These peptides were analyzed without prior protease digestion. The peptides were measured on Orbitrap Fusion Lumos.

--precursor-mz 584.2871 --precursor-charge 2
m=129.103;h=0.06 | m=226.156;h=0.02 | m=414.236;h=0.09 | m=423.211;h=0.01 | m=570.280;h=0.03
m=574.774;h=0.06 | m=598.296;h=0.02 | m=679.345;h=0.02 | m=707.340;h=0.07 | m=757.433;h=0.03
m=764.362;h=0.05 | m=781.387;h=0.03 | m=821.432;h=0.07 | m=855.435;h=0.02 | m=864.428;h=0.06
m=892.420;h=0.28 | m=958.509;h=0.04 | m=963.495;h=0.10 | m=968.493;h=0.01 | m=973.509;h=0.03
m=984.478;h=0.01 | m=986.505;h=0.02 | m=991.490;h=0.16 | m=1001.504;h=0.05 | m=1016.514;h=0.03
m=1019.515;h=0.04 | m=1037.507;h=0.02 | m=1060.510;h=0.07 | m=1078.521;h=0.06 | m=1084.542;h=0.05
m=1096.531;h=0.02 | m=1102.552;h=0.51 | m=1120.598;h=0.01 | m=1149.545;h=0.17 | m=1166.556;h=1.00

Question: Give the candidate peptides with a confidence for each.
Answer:
#1 REHFHGQVSA: 99%

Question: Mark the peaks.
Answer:
b3	423.211
b4	570.280
y6	598.296
a5	679.345
b5	707.340
b6	764.362
a7	864.428
b7	892.420
a8	963.495
b8	991.490
b9-H2O	1060.510
b9	1078.521

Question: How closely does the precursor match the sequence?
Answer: Using the theoretical m/z of 584.2863, one obtains an error of +1.3 ppm.

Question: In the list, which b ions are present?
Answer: b3, b4, b5, b6, b7, b8 and b9.